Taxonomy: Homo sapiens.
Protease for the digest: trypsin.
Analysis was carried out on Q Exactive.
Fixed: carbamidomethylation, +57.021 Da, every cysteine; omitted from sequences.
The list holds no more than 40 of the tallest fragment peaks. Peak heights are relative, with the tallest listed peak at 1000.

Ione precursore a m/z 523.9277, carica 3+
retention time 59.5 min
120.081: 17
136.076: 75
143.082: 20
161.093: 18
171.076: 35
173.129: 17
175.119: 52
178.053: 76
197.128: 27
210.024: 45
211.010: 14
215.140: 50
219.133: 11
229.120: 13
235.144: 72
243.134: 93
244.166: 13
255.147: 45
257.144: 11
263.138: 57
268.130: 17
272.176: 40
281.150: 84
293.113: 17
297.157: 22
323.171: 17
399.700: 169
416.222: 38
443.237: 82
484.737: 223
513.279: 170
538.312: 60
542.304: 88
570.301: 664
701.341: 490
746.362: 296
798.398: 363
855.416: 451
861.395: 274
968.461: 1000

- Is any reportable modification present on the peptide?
  Yes, record oxidation on P8.

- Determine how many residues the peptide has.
  17 residues.

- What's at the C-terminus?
  R = arginine.

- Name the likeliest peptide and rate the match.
    STGGISVP(+15.99)GPMGPSGPR - 0.90

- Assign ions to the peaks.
  m/z 161.093: a2
m/z 171.076: b2-H2O
m/z 175.119: y1
m/z 255.147: y2-NH3
m/z 257.144: y5^2+
m/z 268.130: internal P(+15.99)GP
m/z 272.176: y2
m/z 399.700: y8^2+
m/z 416.222: y4
m/z 484.737: y10^2+
m/z 513.279: y5
m/z 570.301: y6
m/z 701.341: y7
m/z 798.398: y8
m/z 855.416: y9
m/z 968.461: y10

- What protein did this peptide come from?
  Collagen alpha-1(I) chain (COL1A1, P02452), residues 171 to 187.

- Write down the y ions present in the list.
  y1, y2, y4, y5, y6, y7, y8, y9 and y10.

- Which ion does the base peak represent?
  m/z 968.461 is identified as y10, representing the last 10 residues (PGPMGPSGPR), charge 1+.